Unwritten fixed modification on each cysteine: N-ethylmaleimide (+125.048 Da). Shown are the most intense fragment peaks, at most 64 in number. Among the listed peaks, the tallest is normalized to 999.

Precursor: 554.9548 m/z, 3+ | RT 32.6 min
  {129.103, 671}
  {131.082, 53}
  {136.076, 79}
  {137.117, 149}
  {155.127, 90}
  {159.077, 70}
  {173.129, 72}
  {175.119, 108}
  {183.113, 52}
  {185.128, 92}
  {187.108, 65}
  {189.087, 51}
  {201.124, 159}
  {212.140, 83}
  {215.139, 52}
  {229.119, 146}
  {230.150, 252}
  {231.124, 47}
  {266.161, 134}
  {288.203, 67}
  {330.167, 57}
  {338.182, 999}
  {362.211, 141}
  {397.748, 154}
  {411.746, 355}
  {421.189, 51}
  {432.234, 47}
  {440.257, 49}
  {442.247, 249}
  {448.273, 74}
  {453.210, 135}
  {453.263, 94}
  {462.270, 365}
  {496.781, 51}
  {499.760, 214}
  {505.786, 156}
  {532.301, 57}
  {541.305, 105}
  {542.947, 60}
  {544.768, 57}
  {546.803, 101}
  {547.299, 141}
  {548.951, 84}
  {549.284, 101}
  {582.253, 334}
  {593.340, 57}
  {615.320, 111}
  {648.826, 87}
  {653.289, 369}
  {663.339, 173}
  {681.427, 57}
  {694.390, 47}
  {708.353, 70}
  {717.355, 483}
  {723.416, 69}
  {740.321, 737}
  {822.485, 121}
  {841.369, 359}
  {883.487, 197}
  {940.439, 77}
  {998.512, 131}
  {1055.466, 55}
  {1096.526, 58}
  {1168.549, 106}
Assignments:
ion	m/z
y1 +R	175.119
y2 +Y	338.182
y3 +D	453.210
y4 +E	582.253
y5 +A	653.289
y6 +S	740.321
y7 +T	841.369
y7++	421.189
y8 +V	940.439
y9 +D	1055.466
y10 +L	1168.549
y11++ +K	648.826
y12++ +H	717.355
b2 +TK	230.150
b6	723.416
b6++	362.211
b7 +V	822.485
b7++	411.746
b8++ +T	462.270
b9++ +S	505.786
b10++ +A	541.305
b12++ +ED	663.339
y12-H2O++	708.353
b2-H2O	212.140
b8-H2O++	453.263
b9-H2O++	496.781
b10-H2O++	532.301
prec-H2O+++	548.951
internal SA-CO	131.082
internal SA	159.077
internal VT-CO	173.129
internal VT-H2O	183.113
internal TS	189.087
internal VT	201.124
internal LD	229.119
internal KH	266.161
imm(Y)	136.076
prec-H2O+++ 13C	549.284
Likeliest peptide: TKHKLDVTSAEDYR - 0.98
Mods: none; Calculated mass: 1661.8373 Da; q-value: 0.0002; Observed mass: 1661.843 Da; Stretches of unproven order: T1-K2

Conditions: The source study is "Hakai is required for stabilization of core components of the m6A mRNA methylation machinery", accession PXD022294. Derived from Drosophila melanogaster. Sample details: strain: S2R+; material: cells; silac mix: Hakai knockdown (heavy) vs lacZ control knockdown (light), forward. The digesting enzyme was trypsin. Fragment spectra were generated by HCD and measured on Q Exactive Plus.